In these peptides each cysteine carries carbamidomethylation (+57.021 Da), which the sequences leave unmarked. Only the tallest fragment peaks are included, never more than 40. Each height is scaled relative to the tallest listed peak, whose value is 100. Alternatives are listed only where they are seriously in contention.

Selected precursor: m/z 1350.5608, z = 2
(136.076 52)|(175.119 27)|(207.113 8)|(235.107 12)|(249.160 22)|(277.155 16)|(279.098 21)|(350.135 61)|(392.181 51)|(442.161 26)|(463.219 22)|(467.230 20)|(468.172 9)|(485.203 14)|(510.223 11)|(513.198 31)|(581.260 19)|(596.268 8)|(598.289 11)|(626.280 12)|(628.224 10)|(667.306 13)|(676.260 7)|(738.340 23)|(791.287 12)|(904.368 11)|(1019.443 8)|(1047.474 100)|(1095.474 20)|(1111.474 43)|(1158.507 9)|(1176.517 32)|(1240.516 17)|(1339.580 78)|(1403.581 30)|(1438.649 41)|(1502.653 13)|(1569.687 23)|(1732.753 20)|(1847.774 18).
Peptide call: IYDAYYDYMVYEPM(ox)EAAEYER
Probability: 0.99
Runners-up: nothing close
PTMs: oxidation on M14 | Monoisotopic mass: 2699.1084 Da | Bonds covered: 14 of 20 | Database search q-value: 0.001 | Protein match: UDP-glucuronosyltransferase (A0A5Q0TYV8) | Location: 202-222 | Protein's organism: Spodoptera frugiperda | Precursor neutral mass: 2699.107 Da | Order not shown by the fragments: I1-Y2, Y6-D7, Y8-M9, P13-E15, Y19-E20
Fragment ions:
136.076  immonium Y
175.119  y1
249.160  a2
277.155  b2
350.135  YDA internal
392.181  b3
442.161  YYD internal
463.219  b4
467.230  y3
513.198  YDAY internal
596.268  y4
598.289  a5
626.280  b5
667.306  y5
738.340  y6
904.368  b7
1047.474  y9-CH4SO
1111.474  y9
1176.517  y10-CH4SO
1240.516  y10
1339.580  y11-CH4SO
1403.581  y11
1438.649  y12-CH4SO
1502.653  y12
1569.687  y13-CH4SO
1732.753  y14-CH4SO
1847.774  y15-CH4SO

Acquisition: Organisms in this study: Spodoptera frugiperda and Trichoplusia ni. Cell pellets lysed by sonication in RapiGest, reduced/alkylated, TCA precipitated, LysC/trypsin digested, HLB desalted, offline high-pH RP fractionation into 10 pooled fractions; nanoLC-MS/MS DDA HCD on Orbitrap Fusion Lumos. The proteins had been digested by trypsin. The peak lists were processed by MaxQuant, which moves fragments of known charge to their 1+ m/z.